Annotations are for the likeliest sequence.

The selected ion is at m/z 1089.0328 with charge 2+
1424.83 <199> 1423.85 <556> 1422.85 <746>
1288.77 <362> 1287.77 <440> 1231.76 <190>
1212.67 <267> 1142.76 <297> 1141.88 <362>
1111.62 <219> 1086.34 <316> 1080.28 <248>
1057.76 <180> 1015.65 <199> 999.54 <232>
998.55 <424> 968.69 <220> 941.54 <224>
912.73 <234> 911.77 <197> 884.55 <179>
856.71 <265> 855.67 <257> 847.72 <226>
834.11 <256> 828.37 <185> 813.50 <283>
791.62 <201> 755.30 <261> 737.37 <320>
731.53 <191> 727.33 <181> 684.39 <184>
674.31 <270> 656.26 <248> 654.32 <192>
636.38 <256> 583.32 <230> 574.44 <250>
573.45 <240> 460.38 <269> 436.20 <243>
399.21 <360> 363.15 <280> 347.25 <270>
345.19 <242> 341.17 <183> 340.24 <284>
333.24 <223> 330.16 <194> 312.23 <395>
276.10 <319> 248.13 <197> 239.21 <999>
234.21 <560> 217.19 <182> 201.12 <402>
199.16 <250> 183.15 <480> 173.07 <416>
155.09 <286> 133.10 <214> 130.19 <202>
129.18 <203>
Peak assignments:
- y6, 684.39
- y7, 813.50
- y8, 941.54
- y9, 998.55
- y10, 1111.62
- y11, 1212.67
- y13, 1422.85
- y16(2+), 855.67
- b2, 239.21
- b3, 340.24
- b5, 583.32
- b6, 654.32
- b7, 755.30
- b6-H2O, 636.38
- b7-H2O, 737.37
- a3, 312.23
- a7, 727.33
- p-H2O(2+), 1080.28
- y9 isotope, 999.54
- y13 isotope, 1423.85
Proposed peptide: THTQDATPLTLGQEFGAYAR (confidence 0.99)
PTMs: none | Calculated mass: 2176.0549 Da | Error: -1.8 ppm | Intensity explained: 37% | Cleavages seen: 12 of 19 | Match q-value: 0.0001 | From protein: fumarate hydratase (A0A913XL91)

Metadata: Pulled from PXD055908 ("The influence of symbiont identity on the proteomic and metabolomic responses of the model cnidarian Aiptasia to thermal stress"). Source species: Exaiptasia diaphana. The sample: material: host tissue fraction (symbionts removed). Enzymatic digestion was performed using trypsin. These are HCD spectra acquired on Orbitrap Fusion Lumos. Fragment tolerance: 0.5 m/z.